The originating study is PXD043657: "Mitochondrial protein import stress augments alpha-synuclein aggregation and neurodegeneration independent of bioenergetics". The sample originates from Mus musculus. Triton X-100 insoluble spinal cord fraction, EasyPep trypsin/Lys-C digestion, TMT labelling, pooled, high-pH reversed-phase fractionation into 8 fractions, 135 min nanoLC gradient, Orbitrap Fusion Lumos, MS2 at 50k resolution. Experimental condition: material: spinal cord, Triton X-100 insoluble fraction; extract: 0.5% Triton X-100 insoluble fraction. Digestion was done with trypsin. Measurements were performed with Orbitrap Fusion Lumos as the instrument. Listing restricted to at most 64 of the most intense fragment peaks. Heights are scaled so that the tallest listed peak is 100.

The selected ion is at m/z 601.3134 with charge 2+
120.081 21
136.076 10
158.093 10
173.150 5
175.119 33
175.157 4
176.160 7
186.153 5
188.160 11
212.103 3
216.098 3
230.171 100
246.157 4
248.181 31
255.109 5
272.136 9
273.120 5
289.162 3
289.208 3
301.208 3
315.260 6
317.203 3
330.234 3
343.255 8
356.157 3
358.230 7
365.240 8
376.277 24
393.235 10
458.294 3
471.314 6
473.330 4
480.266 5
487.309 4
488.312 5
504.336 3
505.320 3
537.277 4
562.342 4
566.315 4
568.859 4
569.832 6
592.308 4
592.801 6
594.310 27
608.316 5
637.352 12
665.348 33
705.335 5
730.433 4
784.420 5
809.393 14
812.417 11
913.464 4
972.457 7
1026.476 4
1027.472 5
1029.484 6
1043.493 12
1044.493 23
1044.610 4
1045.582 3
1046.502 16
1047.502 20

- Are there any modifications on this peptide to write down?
  Yes (a TMT 6/10/11-plex tag on the N-terminus).

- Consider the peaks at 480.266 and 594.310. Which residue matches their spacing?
  The interval measures 114.044 and matches asparagine (N), residue mass 114.043.

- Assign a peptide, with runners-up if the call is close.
  1. [+229.1629]-YSNAFTNR (0.99)

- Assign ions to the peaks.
  y1 175.119; y2 289.162; y4 537.277; y5 608.316; y7 809.393; b1 393.235; b2 480.266; b3 594.310; b4 665.348; b5 812.417; b6 913.464; y1-17 158.093; y2-17 272.136; y6-17 705.335; a1 365.240; a3 566.315; a4 637.352; a5 784.420; p-18(2+) 592.308; p-17(2+) 592.801; int(SNA-18) 255.109; int(SNA) 273.120; imm F 120.081; imm Y 136.076; cleaved tag 230.171

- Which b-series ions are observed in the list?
  b1, b2, b3, b4, b5 and b6.

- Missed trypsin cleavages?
  Zero missed sites.

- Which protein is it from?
  Dolichyl-diphosphooligosaccharide--protein glycosyltransferase subunit MAGT1 (Magt1, Q9CQY5), residues 106 to 113.